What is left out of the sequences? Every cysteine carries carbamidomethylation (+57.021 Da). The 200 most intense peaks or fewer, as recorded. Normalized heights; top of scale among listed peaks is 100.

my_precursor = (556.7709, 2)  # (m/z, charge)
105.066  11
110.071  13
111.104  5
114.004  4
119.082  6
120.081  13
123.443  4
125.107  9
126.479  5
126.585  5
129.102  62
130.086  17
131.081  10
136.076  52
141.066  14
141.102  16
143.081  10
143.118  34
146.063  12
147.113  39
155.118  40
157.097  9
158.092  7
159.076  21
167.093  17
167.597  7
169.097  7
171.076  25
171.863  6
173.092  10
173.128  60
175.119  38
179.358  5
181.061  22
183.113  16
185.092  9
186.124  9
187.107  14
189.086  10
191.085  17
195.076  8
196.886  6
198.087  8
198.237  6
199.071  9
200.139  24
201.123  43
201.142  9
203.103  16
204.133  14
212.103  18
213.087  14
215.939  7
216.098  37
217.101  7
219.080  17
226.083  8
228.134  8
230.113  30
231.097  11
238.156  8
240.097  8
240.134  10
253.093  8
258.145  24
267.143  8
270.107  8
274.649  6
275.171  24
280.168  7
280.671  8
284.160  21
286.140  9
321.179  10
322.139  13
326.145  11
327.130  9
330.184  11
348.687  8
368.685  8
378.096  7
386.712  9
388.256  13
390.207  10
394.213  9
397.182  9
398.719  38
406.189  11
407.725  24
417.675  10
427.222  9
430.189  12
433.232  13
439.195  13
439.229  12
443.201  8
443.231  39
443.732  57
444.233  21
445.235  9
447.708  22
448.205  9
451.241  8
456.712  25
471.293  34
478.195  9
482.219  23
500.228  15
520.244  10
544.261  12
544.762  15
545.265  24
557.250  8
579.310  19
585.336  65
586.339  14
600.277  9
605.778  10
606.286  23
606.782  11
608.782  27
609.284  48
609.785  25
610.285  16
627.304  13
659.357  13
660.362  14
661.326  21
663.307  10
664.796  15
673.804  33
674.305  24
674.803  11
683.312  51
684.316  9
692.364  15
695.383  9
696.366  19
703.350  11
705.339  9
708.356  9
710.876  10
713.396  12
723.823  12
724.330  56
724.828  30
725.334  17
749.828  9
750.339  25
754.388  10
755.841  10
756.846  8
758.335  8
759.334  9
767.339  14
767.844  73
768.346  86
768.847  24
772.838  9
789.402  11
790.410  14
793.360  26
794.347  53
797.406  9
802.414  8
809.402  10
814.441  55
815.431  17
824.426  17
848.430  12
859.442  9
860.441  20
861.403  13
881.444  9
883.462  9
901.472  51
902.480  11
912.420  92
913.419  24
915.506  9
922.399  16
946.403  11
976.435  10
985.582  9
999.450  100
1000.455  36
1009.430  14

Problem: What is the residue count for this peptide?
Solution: Peptide length = 9 residues.

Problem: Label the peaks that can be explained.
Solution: 999.450 (y8), 912.420 (y7), 585.336 (y5-H3PO4), 129.102 (y1-H2O), 173.128 (a2), 814.441 (y7-H3PO4), 794.347 (y6-NH3), 683.312 (y5), 901.472 (y8-H3PO4), 201.123 (b2), 147.113 (y1), 1000.455 (y8 isotope), 471.293 (y4-H3PO4), 793.360 (y6-H2O), 456.712 (y7++), 275.171 (y2), 407.725 (y7-H3PO4++), 913.419 (y7 isotope), 258.145 (y2-NH3), 447.708 (y7-H2O++), 284.160 (b3-H2O), 815.431 (y7-H3PO4 isotope), 130.086 (y1-NH3), 183.113 (b2-H2O), 500.228 (y8++), 586.339 (y5-H3PO4 isotope), 627.304 (b6-H3PO4), 388.256 (y3), 713.396 (y6-H3PO4), 902.480 (y8-H3PO4 isotope), 406.189 (y6++), 397.182 (y6-H2O++), 684.316 (y5 isotope), 448.205 (y7-H2O++ isotope), 451.241 (y8-H3PO4++)

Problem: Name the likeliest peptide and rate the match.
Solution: LSTQNT(+79.97)LQK
Confidence: 0.99

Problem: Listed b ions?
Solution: b2.

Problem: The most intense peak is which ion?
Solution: m/z 999.450 = y8; the last 8 residues (STQNTLQK), charge 1+.